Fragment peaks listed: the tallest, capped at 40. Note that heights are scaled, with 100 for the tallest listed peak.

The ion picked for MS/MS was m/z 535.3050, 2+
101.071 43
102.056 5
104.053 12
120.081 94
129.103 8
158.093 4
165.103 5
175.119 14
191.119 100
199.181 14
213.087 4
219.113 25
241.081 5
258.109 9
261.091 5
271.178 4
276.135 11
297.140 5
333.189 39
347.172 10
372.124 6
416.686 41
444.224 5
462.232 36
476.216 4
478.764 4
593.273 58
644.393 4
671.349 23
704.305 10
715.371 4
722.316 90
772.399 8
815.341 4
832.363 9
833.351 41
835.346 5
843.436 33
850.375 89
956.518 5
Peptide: IIGATNPEVR (65%) / LLAGDAPEKR (10%)
Fragment annotation (best match):
- Imm-E, 102.056
- y1-17, 158.093
- y1, 175.119
- a2, 199.181
- y9(2+), 478.764
- y6, 715.371
- y8, 843.436
- y9, 956.518

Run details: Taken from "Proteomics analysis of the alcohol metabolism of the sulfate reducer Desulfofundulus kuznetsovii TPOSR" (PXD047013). Sample species: Desulfofundulus sp. TPOSR. Conditions of this sample: strain: TPOSR (DSM 110707); genome: GCF_011393055.1; material: cells; treatment: lactate (20 mM) as electron donor; time: mid-exponential phase. Digestion protease: trypsin. Data were collected with HCD fragmentation on Orbitrap Exploris 480.